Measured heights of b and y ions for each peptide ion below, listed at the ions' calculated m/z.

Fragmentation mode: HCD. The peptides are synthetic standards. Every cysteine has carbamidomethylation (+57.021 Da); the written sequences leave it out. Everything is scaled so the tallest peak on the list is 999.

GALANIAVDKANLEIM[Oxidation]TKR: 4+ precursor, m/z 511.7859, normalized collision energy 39
129.07 : 699 "b2"
175.12 : 999 "y1"
242.15 : 949 "b3"
276.15 : 100 "y4 2+"
303.21 : 200 "y2"
313.19 : 125 "b4"
332.69 : 275 "y5 2+"
397.22 : 100 "y6 2+"
404.26 : 599 "y3"
407.23 : 50 "y10 3+"
445.57 : 50 "y11 3+"
453.76 : 75 "y7 2+"
478.60 : 100 "y12 3+"
502.28 : 175 "y13 3+"
510.78 : 75 "y8 2+"
539.97 : 50 "y14 3+"
540.31 : 50 "b6"
546.30 : 175 "y9 2+"
551.30 : 624 "y4"
610.34 : 599 "y10 2+"
611.35 : 75 "b7"
664.38 : 624 "y5"
667.86 : 575 "y11 2+"
690.88 : 25 "b14 2+"
717.39 : 500 "y12 2+"
752.91 : 799 "y13 2+"
793.42 : 624 "y6"
809.45 : 225 "y14 2+"
906.51 : 275 "y7"
1020.55 : 524 "y8"
1091.59 : 575 "y9"
1219.68 : 75 "y10"
1334.71 : 100 "y11"

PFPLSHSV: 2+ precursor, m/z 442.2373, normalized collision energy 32
118.09 : 50 "y1"
205.12 : 80 "y2"
245.13 : 400 "b2"
320.18 : 280 "y6 2+"
340.18 : 30 "b6 2+"
342.18 : 340 "b3"
393.71 : 30 "y7 2+"
429.21 : 360 "y4"
542.30 : 150 "b5"
639.35 : 999 "y6"
786.41 : 110 "y7"

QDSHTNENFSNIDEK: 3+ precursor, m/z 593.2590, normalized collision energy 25
147.11 : 60 "y1"
244.09 : 70 "b2"
276.16 : 250 "y2"
309.66 : 10 "y5 2+"
342.14 : 20 "b6 2+"
353.17 : 10 "y6 2+"
391.18 : 180 "y3"
406.66 : 120 "b7 2+"
426.71 : 130 "y7 2+"
463.68 : 200 "b8 2+"
483.73 : 20 "y8 2+"
504.27 : 160 "y4"
537.22 : 120 "b9 2+"
569.23 : 20 "b5"
605.27 : 20 "y10 2+"
618.31 : 440 "y5"
683.27 : 20 "b6"
705.34 : 999 "y6"
724.33 : 20 "y12 2+"
751.81 : 20 "b13 2+"
767.84 : 80 "y13 2+"
812.32 : 110 "b7"
825.36 : 100 "y14 2+"
852.41 : 420 "y7"
926.36 : 180 "b8"
966.45 : 160 "y8"
1095.50 : 20 "y9"

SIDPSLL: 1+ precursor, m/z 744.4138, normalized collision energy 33
201.12 : 270 "b2"
245.19 : 370 "y2"
316.15 : 410 "b3"
413.20 : 220 "b4"
429.27 : 999 "y4"
500.24 : 160 "b5"
613.32 : 190 "b6"

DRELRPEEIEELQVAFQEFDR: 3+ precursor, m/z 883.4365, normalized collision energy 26
175.12 : 999 "y1"
698.84 : 500 "b11 2+"
819.41 : 500 "b13 2+"
912.42 : 500 "y7"
1237.60 : 999 "b20 2+"